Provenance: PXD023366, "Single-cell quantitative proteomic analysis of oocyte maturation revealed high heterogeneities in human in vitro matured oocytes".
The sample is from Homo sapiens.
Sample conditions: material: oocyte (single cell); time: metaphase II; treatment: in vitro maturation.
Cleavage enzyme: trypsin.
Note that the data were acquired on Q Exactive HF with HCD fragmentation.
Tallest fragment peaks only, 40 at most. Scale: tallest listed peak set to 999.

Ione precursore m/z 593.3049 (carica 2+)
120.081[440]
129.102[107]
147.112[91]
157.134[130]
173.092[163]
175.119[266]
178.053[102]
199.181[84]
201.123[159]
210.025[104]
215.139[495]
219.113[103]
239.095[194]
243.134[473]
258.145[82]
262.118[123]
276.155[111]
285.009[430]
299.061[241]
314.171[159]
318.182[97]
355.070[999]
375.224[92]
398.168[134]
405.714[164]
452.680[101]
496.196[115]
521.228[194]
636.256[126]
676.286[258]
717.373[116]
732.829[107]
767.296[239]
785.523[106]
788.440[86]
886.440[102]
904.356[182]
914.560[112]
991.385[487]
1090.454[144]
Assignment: no reliable match
Measured neutral mass: 1184.595 Da